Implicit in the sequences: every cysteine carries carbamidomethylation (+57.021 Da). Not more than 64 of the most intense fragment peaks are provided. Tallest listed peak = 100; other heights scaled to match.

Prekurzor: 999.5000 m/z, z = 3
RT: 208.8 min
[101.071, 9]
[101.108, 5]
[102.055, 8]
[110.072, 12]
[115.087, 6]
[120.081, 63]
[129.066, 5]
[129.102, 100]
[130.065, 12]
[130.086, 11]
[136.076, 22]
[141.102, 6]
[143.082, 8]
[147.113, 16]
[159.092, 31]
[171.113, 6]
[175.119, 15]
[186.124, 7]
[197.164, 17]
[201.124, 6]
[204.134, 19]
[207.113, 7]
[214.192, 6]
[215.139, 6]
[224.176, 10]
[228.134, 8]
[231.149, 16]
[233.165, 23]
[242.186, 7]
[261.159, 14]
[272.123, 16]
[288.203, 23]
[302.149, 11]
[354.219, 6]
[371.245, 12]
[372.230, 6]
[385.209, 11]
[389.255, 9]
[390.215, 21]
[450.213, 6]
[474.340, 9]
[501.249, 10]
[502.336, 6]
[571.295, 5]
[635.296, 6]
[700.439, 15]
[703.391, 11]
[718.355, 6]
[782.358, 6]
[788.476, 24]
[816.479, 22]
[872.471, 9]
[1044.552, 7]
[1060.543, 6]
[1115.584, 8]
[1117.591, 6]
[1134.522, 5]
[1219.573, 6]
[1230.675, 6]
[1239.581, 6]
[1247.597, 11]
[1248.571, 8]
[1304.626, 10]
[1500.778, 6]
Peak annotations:
| m/z | ion |
|---|---|
| 147.113 | y1 +K |
| 204.134 | y2 +G |
| 390.215 | y3 +W |
| 242.186 | b2 +KL |
| 389.255 | b3 +F |
| 502.336 | b4 +I |
| 129.102 | y1-H2O |
| 130.086 | y1-NH3 |
| 501.249 | y4-NH3 |
| 224.176 | b2-H2O |
| 371.245 | b3-H2O |
| 372.230 | b3-NH3 |
| 186.124 | b3-H2O++ |
| 101.108 | a1 |
| 214.192 | a2 |
| 228.134 | internal IGG |
| 101.071 | immonium Q |
| 102.055 | immonium E |
| 120.081 | immonium F |
| 136.076 | immonium Y |
| 159.092 | immonium W |
Possible identities:
- KLFIGGLSFETTEESLRNYYEQWGK with an M+1 precursor 0.65
- KLFIGGLSFETTEESLRN[Deamidated]YYEQWGK 0.15
- KLFIGGLSFETTEESLRNYYEQ[Deamidated]WGK 0.05
Taxon: Homo sapiens

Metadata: The material is from Homo sapiens. Sample details: material: peripheral blood mononuclear cells; treatment: inflammatory stimulation; extract: nuclear proteins; method: Q Exactive LC-MS/MS. Proteolytic enzyme: trypsin. The method of fragmentation was HCD.